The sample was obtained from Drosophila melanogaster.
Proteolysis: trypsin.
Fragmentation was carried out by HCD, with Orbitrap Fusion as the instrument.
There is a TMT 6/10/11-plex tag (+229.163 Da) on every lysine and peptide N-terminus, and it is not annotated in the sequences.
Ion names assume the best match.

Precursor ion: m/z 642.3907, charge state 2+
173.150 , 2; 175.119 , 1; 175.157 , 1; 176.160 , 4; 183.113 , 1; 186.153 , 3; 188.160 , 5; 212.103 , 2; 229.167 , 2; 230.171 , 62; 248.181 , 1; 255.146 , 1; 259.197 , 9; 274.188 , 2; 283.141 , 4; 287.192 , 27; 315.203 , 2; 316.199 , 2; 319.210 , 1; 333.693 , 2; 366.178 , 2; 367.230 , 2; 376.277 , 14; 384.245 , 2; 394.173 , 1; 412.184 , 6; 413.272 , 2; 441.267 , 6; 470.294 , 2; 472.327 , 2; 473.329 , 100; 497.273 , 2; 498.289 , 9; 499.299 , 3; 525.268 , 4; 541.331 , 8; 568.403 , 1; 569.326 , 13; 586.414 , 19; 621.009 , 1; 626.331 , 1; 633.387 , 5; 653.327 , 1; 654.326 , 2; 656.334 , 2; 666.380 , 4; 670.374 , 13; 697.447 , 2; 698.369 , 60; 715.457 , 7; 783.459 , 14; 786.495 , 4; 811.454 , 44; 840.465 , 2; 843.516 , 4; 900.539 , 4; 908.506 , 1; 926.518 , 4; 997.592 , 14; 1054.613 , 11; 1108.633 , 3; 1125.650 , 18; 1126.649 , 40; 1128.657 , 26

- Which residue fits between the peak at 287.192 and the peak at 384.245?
  Observed 97.053, residue mass 97.053, matched to proline (P).

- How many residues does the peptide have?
  9 amino acid residues.

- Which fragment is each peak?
  int. PGG at 212.103; cleaved tag at 230.171; a1 at 259.197; int. PGGA at 283.141; b1 at 287.192; y1 at 376.277; b2 at 384.245; int. PGGAE at 412.184; a3 at 413.272; b3 at 441.267; a4 at 470.294; y2 at 473.329; b4 at 498.289; y8^2 at 499.299; int. PGGAEL at 525.268; a5 at 541.331; y3-H2O at 568.403; b5 at 569.326; y3 at 586.414; prec-H2O^2 at 633.387; a6 at 670.374; y4-H2O at 697.447; b6 at 698.369; y4 at 715.457; a7 at 783.459; y5 at 786.495; b7 at 811.454; y6 at 843.516; y7 at 900.539; b8 at 908.506; y8 at 997.592

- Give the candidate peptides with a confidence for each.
  GPGGAELPK
Posterior probability: 0.99

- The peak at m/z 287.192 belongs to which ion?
  Peak m/z 287.192 -> b1: the first residue (G), charge 1+.

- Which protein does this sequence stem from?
  Sodium chloride cotransporter 69, isoform E (Ncc69, M9PI37), residues 991 to 999.

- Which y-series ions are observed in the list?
  y1, y2, y3, y4, y5, y6, y7 and y8.